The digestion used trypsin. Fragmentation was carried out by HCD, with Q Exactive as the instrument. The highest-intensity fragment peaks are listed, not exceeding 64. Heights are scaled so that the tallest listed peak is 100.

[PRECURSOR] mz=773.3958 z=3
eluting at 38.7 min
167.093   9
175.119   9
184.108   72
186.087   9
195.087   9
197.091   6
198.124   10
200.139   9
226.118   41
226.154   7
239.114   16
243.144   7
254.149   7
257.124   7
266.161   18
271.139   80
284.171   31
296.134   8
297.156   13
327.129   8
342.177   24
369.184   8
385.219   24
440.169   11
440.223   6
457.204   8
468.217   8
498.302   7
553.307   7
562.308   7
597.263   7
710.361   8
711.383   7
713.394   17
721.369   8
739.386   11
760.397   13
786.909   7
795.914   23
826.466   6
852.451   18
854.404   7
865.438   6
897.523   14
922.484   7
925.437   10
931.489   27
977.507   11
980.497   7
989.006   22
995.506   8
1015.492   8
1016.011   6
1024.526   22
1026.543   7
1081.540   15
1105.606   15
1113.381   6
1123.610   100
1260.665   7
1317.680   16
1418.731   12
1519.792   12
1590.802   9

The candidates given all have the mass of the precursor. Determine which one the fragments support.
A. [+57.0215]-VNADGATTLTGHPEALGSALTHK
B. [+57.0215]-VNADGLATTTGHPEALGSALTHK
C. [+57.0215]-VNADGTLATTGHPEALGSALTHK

The answer is [+57.0215]-VNADGTLATTGHPEALGSALTHK, option C. Matched b and y ions per candidate: 19 for A, 21 for B and 23 for C.

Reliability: good, 85%
Identified fragments: {"y(2)": 284.171, "y(3)": 385.219, "y(4)": 498.302, "y(7)": 713.394, "y(9)": 897.523, "y(10)": 1026.543, "y(11)": 1123.610, "y(11)++": 562.308, "y(12)": 1260.665, "y(13)": 1317.680, "y(14)": 1418.731, "y(15)": 1519.792, "y(15)++": 760.397, "y(16)": 1590.802, "y(16)++": 795.914, "y(17)++": 852.451, "y(19)++": 931.489, "y(20)++": 989.006, "y(21)++": 1024.526, "y(22)++": 1081.540, "y(22)+++": 721.369, "b(2)": 271.139, "b(3)": 342.177, "b(4)": 457.204, "y(2)-H2O": 266.161, "y(3)-H2O++": 184.108, "y(11)-H2O": 1105.606, "y(11)-H2O++": 553.307, "y(16)-H2O++": 786.909, "y(19)-H2O++": 922.484, "y(20)-NH3++": 980.497, "y(21)-NH3++": 1016.011, "b(6)-H2O": 597.263, "a(2)": 243.144, "internal GH-CO": 167.093, "internal NA": 186.087, "internal GH": 195.087, "internal TH": 239.114, "internal TGH": 296.134}